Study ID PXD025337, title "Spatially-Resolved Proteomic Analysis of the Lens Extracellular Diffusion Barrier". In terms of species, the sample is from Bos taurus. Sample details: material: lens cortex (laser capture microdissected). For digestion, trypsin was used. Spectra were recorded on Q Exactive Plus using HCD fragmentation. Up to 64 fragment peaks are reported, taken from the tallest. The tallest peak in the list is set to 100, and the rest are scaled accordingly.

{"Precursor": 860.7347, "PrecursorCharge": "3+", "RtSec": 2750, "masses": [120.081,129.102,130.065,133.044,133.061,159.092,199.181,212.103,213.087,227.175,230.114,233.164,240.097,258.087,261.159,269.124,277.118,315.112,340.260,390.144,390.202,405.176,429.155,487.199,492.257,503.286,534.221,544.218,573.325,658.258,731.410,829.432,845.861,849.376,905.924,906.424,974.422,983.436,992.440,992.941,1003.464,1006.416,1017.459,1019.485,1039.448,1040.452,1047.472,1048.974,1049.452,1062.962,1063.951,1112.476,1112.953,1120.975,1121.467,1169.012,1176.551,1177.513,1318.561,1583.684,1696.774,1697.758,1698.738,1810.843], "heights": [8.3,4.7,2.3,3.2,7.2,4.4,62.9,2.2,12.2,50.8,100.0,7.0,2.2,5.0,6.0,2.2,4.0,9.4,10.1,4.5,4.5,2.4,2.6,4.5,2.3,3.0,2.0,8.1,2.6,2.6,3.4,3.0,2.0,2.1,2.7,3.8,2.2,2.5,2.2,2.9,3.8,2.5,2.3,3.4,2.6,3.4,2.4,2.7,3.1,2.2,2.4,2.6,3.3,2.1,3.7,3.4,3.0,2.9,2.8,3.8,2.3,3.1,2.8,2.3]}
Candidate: IIIFEQENFQGHSHELNGPC[Carbamidomethyl]PN
Estimated probability: 90%
Other possibilities: none
Modified residues: carbamidomethylation on C20
Theoretical neutral mass: 2579.1863 Da
Share of listed intensity explained: 76%
Bonds covered: 9 of 21
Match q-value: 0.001
Source protein: Beta-crystallin B2 (CRYBB2, P02522)
Protein positions: 19-40
Organism: Bos taurus
Neutral mass: 2579.182 Da
Identified fragments: {"imm(F)": 120.08, "imm(C(cam))": 133.04, "y1": 133.06, "a2": 199.18, "y2-H2O": 212.10, "y2-NH3": 213.09, "b2": 227.18, "y2": 230.11, "IF-CO internal": 233.16, "IF internal": 261.16, "NGP internal": 269.12, "FE internal": 277.12, "GPC[Carbamidomethyl] internal": 315.11, "b3": 340.26, "y3": 390.14, "IFE internal": 390.20, "FEQ internal": 405.18, "NGPC[Carbamidomethyl] internal": 429.16, "y4": 487.20, "IIFE internal": 503.29, "FEQE internal": 534.22, "y5": 544.22, "y6": 658.26, "y15-NH3^2": 845.86, "y19^2": 1120.98, "y20-NH3^2": 1169.01, "y20^2": 1177.51, "y12": 1318.56}